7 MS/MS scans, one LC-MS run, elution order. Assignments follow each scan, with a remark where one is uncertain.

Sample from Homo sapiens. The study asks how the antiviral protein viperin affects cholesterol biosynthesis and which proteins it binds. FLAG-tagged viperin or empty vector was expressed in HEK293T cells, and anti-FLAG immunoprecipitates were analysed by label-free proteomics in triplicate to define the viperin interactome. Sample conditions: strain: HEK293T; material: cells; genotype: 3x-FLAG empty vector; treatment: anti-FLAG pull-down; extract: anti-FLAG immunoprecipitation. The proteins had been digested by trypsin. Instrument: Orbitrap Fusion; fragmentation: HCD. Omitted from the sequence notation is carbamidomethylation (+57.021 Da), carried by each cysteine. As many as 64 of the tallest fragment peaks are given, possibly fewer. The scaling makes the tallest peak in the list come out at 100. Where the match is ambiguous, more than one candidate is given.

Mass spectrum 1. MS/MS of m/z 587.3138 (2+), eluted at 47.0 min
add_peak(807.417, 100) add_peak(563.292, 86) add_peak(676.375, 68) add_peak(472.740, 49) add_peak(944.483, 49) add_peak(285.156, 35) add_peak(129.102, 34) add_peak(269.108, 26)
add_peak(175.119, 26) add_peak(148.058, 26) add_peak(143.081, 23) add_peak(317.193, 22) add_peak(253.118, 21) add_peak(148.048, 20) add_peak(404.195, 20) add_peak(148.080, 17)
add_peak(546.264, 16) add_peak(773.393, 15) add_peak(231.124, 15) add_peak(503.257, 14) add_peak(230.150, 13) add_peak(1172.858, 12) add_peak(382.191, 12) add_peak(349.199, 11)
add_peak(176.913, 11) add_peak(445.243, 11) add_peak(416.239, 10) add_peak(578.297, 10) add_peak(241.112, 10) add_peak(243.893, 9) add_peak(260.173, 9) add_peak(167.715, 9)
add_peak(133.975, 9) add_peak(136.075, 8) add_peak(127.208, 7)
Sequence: TKHMLPSGFR, probability 0.99
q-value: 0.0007 | Precursor neutral mass: 1172.613 Da
Ion assignments:
* 175.119 = y1
* 230.150 = b2
* 241.112 = internal-HM-CO
* 269.108 = internal-HM
* 349.199 = b3-H2O
* 382.191 = internal-HML
* 472.740 = y8++
* 546.264 = y5-NH3
* 563.292 = y5
* 676.375 = y6
* 807.417 = y7
* 944.483 = y8

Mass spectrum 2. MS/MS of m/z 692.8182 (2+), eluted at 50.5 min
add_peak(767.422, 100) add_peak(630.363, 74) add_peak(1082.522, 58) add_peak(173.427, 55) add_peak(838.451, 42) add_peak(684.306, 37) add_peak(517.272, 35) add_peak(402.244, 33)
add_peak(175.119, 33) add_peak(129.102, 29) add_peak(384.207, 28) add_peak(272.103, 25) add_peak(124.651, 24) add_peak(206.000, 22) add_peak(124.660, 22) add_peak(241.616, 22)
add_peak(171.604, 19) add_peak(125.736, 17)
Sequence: GNMDEAHIDQVR, probability 0.99
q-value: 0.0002 | Precursor neutral mass: 1383.622 Da
Ion assignments:
* 175.119 = y1
* 384.207 = y6++
* 402.244 = y3
* 517.272 = y4
* 630.363 = y5
* 684.306 = p-NH3++
* 767.422 = y6
* 838.451 = y7
* 1082.522 = y9

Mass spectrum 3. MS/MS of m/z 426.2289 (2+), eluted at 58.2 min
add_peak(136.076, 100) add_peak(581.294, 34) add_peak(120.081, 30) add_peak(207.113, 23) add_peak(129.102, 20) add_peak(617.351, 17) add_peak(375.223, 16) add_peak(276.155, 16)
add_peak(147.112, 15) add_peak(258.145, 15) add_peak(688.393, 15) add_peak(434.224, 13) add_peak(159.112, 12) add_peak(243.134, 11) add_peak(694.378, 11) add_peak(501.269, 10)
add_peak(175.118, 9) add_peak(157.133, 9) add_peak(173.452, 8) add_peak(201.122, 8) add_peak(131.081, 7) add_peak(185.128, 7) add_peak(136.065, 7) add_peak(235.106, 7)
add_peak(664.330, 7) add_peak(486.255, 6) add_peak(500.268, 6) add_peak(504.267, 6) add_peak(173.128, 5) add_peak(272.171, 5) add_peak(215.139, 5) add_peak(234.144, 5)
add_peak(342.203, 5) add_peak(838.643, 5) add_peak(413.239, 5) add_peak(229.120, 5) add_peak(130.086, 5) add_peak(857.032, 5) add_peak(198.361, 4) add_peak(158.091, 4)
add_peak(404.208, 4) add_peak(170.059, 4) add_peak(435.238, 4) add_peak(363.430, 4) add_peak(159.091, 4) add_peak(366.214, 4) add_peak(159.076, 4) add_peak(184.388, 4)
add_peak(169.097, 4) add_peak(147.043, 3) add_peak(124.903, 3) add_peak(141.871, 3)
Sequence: FSIEDLK, probability 0.30; alternatively YAIEDLK, probability 0.25
The evidence is split between these peptides.
Precursor neutral mass: 850.443 Da
Ion assignments (best match):
* 120.081 = Imm-F
* 129.102 = y1-H2O
* 130.086 = y1-NH3
* 147.112 = y1
* 207.113 = a2
* 235.106 = b2
* 375.223 = y3
* 486.255 = y4-H2O
* 504.267 = y4
* 617.351 = y5

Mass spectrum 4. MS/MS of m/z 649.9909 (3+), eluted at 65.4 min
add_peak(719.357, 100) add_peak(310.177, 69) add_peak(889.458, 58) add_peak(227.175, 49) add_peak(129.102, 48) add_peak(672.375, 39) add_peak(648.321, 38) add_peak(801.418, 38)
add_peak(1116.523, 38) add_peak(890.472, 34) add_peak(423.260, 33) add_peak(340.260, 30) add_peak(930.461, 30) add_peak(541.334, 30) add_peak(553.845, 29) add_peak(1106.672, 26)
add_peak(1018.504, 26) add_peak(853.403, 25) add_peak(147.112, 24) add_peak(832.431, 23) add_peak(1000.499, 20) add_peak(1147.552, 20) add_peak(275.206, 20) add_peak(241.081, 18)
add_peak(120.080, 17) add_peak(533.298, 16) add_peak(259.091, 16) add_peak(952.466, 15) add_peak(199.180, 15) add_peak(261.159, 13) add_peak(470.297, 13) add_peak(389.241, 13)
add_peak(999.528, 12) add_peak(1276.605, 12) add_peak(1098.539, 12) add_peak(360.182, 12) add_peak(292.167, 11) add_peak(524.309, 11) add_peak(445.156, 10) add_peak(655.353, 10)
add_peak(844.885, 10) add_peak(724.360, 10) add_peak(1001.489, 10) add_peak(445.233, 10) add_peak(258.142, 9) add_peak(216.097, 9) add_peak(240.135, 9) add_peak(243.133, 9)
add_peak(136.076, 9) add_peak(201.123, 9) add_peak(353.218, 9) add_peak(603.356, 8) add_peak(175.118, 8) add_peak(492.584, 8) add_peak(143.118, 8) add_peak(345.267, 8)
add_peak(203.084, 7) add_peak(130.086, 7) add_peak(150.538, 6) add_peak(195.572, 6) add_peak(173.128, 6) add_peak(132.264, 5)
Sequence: KLEVAMEEEGLADEEKK, probability 0.99
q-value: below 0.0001 | Precursor neutral mass: 1946.951 Da
Ion assignments:
* 129.102 = y1-H2O
* 130.086 = y1-NH3
* 147.112 = y1
* 203.084 = internal-AM
* 241.081 = internal-EE-H2O
* 243.133 = internal-LE
* 258.142 = y4-H2O++
* 259.091 = internal-EE
* 275.206 = y2
* 353.218 = b3-H2O
* 360.182 = y6++
* 445.156 = internal-EEEG
* 445.233 = y8++
* 470.297 = b4
* 524.309 = b5-NH3
* 533.298 = y4
* 541.334 = b5
* 648.321 = y5
* 655.353 = b6-NH3
* 672.375 = b6
* 719.357 = y6
* 801.418 = b7
* 832.431 = y7
* 844.885 = y15-H2O++
* 889.458 = y8
* 930.461 = b8
* 1000.499 = y9-H2O
* 1001.489 = y9-NH3
* 1018.504 = y9
* 1116.523 = b10
* 1147.552 = y10
* 1276.605 = y11

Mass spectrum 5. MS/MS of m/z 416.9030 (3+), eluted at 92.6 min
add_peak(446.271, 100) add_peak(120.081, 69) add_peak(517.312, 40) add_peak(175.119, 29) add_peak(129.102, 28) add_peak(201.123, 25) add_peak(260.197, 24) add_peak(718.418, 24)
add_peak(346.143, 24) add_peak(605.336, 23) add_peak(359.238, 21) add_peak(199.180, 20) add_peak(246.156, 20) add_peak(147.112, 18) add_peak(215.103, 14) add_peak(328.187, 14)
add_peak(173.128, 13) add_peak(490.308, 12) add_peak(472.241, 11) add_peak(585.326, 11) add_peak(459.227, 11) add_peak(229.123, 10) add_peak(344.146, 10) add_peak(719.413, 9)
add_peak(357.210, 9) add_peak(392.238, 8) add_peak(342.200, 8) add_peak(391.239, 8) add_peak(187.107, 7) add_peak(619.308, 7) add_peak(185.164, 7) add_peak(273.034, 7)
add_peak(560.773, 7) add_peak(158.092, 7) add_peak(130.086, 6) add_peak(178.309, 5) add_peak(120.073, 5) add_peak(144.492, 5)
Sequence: LKDLDFASLAR, probability 0.99
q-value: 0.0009 | Precursor neutral mass: 1247.687 Da
Ion assignments:
* 120.081 = Imm-F
* 158.092 = y1-NH3
* 173.128 = internal-SL-CO
* 175.119 = y1
* 201.123 = internal-SL
* 246.156 = y2
* 344.146 = internal-DLD
* 357.210 = b3
* 359.238 = y3
* 446.271 = y4
* 472.241 = internal-KDLD
* 517.312 = y5
* 585.326 = b5
Probable co-eluting peptide: ILDVMLK (2+, m/z 416.25): y1 147.112, y2 260.197, b3 342.200, y3 391.239, y4 490.308, y5 605.336, y6 718.418

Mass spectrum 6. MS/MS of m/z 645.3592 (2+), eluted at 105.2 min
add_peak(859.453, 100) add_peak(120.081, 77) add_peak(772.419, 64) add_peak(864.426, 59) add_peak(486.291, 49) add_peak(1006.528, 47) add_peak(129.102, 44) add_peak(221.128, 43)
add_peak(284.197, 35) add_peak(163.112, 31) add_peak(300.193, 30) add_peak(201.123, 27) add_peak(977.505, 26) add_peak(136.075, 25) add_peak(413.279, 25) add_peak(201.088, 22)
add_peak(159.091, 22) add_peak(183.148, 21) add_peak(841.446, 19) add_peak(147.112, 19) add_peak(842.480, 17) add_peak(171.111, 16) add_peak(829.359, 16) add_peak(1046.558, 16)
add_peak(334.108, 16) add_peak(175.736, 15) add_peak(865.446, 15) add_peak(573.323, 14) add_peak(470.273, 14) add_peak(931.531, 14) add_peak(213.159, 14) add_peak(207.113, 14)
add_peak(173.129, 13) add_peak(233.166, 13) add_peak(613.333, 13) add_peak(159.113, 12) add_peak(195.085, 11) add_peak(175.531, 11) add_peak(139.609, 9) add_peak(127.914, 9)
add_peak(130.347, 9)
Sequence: LGLFSGAASPELK, probability 0.99
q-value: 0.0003 | Precursor neutral mass: 1288.704 Da
Ion assignments:
* 120.081 = Imm-F
* 129.102 = y1-H2O
* 147.112 = y1
* 171.111 = b2
* 284.197 = b3
* 486.291 = y4
* 573.323 = y5
* 772.419 = y8
* 841.446 = y9-H2O
* 859.453 = y9
* 1006.528 = y10

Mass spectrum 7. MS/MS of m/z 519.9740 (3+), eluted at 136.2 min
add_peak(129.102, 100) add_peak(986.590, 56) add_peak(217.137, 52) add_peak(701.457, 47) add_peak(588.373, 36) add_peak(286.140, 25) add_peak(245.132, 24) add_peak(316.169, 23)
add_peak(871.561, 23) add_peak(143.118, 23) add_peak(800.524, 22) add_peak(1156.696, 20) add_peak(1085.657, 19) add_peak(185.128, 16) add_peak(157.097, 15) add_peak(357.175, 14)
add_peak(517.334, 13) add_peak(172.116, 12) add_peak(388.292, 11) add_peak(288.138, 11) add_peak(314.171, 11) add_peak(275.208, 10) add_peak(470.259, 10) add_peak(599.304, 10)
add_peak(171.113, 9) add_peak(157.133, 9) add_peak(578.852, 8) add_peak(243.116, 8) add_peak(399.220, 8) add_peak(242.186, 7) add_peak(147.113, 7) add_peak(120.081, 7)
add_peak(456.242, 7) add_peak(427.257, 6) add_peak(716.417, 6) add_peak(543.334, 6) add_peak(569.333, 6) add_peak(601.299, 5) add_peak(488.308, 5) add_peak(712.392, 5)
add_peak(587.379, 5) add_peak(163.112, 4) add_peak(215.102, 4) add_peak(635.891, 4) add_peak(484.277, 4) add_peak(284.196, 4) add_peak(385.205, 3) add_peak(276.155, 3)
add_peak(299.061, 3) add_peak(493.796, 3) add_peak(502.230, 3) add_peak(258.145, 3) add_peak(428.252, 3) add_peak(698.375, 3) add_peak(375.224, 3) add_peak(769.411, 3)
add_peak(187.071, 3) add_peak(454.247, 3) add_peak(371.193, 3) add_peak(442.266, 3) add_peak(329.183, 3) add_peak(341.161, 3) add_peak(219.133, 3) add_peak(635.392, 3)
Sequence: LKPWGLFEVLVEK, probability 0.90
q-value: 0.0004 | Precursor neutral mass: 1556.900 Da
Ion assignments:
* 120.081 = Imm-F
* 129.102 = y1-H2O
* 147.113 = y1
* 242.186 = b2
* 258.145 = y2-H2O
* 276.155 = y2
* 375.224 = y3
* 488.308 = y4
* 587.379 = y5
* 716.417 = y6